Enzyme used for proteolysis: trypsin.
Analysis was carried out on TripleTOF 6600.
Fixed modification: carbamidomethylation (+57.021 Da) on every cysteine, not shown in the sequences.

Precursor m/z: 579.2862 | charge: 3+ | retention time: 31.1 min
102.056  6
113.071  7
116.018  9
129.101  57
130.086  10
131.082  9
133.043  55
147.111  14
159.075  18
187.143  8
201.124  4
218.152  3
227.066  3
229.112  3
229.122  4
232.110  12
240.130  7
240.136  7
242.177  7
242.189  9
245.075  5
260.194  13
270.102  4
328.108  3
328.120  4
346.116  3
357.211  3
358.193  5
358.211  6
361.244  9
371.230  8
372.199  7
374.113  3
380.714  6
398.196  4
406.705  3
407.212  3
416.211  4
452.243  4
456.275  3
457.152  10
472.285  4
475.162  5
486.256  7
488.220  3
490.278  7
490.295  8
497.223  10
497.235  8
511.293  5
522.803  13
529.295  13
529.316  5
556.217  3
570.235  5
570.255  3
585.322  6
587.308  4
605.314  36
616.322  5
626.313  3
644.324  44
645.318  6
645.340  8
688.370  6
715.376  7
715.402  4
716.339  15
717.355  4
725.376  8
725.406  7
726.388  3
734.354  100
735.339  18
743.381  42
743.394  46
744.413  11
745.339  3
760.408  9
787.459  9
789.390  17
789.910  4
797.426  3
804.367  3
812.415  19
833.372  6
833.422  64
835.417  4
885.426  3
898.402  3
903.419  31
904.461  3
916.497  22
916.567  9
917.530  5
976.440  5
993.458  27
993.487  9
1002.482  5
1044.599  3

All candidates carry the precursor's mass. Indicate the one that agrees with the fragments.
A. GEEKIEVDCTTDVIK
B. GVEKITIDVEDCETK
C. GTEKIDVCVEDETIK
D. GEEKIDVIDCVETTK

C, peptide GTEKIDVCVEDETIK.

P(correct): 0.99
Ion assignments: 102.056 = imm(E); 129.101 = y1-H2O; 130.086 = y1-NH3; 131.082 = a2; 133.043 = imm(C(cam)); 147.111 = y1; 159.075 = b2; 201.124 = ID-CO internal; 227.066 = ED-H2O internal; 229.122 = ID internal; 242.189 = y2-H2O; 245.075 = ED internal; 260.194 = y2; 270.102 = b3-H2O; 357.211 = KID internal; 361.244 = y3; 371.230 = EKI internal; 372.199 = b7++; 374.113 = EDE internal; 398.196 = b4-H2O; 416.211 = b4; 456.275 = KIDV internal; 472.285 = y4-H2O; 475.162 = EDET internal; 486.256 = EKID internal; 488.220 = y8-H2O++; 490.295 = y4; 497.235 = y8++; 511.293 = b5-H2O; 529.295 = b5; 587.308 = y5-H2O; 605.314 = y5; 616.322 = a6; 626.313 = b6-H2O; 644.324 = b6; 645.318 = b6 M+1; 715.402 = a7; 716.339 = y6-H2O; 717.355 = y6-H2O M+1; 725.376 = b7-H2O; 726.388 = b7-H2O M+1; 734.354 = y6; 743.394 = b7; 789.390 = y13++; 833.422 = y7; 885.426 = b8-H2O; 903.419 = b8; 976.440 = y8-NH3; 993.458 = y8; 1002.482 = b9